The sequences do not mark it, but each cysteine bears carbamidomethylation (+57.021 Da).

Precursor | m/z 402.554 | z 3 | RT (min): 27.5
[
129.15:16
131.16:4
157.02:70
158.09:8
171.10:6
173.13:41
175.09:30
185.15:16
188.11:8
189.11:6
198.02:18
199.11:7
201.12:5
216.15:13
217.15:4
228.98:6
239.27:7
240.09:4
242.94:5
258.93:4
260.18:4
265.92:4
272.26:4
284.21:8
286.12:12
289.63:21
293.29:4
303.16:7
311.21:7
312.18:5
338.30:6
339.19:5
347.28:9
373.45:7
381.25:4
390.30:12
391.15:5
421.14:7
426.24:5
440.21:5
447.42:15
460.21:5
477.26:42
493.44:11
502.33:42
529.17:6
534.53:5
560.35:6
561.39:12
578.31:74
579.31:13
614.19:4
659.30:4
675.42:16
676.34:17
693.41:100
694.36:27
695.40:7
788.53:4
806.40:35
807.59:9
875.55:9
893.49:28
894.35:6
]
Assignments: y1 +R at 175.09 | y2 +K at 303.16 | y3 +S at 390.30 | y4 +S at 477.26 | y5 +T at 578.31 | y5++ at 289.63 | y6 +D at 693.41 | y6++ at 347.28 | y7 +I at 806.40 | y8 +S at 893.49 | y8++ at 447.42 | b2 +AL at 185.15 | y2-NH3 at 286.12 | y4-NH3 at 460.21 | y5-H2O at 560.35 | y6-NH3 at 676.34 | y9-H2O++ at 502.33 | y5 13C at 579.31 | y6 13C at 694.36 | y7 13C at 807.59 | y8 13C at 894.35
Putative IDs:
* ALQSIDTSSKR (confidence 99%)
Elemental formula: C49H88N16O19; Theoretical neutral mass: 1204.6412 Da; Bond coverage: 9 of 10; Observed mass: 1204.640 Da; Order taken from the database: A1-L2

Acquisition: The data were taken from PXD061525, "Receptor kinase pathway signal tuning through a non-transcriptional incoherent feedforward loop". Species of origin: Arabidopsis thaliana. The sample: treatment: CLE45 peptide; material: roots; dose: 20 nM; time: 3 h treatment; extract: anti-GFP immunoprecipitate, gel lane 15-250 kDa. Proteolysis: trypsin. Measured on Orbitrap Fusion. Low-resolution MS/MS; allow 0.5 m/z on fragment masses.